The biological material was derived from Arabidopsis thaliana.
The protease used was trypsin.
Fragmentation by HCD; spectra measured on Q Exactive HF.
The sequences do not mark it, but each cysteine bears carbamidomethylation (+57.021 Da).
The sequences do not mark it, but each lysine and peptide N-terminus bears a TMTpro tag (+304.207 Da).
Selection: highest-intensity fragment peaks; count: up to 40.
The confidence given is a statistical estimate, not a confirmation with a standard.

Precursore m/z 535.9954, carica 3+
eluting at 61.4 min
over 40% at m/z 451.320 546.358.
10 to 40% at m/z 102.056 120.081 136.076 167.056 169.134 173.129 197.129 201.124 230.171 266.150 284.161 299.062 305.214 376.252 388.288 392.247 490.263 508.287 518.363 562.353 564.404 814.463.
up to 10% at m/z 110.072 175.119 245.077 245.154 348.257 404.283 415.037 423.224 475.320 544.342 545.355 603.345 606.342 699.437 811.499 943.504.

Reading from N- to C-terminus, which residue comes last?
K, that is, lysine.

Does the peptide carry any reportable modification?
Negative.

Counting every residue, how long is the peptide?
9 amino acid residues.

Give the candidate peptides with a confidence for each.
SPPIDEVIK, high, 99%

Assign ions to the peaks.
- 451.320: y1
- 564.404: y2
- 392.247: b1
- 699.437: b4
- 814.463: b5
- 943.504: b6
- 102.056: imm E
- 305.214: whole tag

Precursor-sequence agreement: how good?
Error +0.6 ppm vs. calculated m/z 535.9951.

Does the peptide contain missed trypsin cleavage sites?
It has none.

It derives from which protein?
Importin subunit alpha-4 (IMPA4, O80480), residues 112 to 120; the same sequence is also encoded elsewhere (other genes: 1).